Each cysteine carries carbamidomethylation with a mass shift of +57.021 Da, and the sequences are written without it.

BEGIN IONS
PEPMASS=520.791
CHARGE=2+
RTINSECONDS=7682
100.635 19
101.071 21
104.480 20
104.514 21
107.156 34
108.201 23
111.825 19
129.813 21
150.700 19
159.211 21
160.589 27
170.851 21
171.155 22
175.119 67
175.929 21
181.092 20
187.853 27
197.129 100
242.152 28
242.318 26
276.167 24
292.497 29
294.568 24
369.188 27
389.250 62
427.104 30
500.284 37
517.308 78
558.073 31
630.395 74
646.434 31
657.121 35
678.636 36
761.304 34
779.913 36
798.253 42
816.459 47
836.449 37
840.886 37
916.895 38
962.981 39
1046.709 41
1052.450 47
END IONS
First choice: [-17.0265]-QIADIQLTR (0.99)
PTMs: cyclisation to pyroglutamate on the N-terminus | Formula: C45H77N13O15 | Share of listed intensity explained: 34% | Bond coverage: 6 of 8 | Protein match: NAD(P)H oxidase (H2O2-forming) (MGAL_10B003361, A0A8B6EV54) | Residues: 859-867 | Order taken from the database: Q1-I2, A3-D4
Assigned peaks:
175.119 y1
276.167 y2
389.250 y3
517.308 y4
630.395 y5
816.459 y7
500.284 y4-NH3
197.129 a2
101.071 Q immonium

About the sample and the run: Organism(s): Mytilus galloprovincialis. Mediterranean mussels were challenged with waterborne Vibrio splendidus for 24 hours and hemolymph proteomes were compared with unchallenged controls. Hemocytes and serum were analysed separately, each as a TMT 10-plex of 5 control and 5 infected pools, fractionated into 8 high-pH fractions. Recorded for this sample: run type: fraction series; material: hemocytes; tmt mix: 5 control and 5 Vibrio splendidus infected pools; fraction: high pH fraction 2. Cleaved with trypsin. The instrument was LTQ Orbitrap Elite.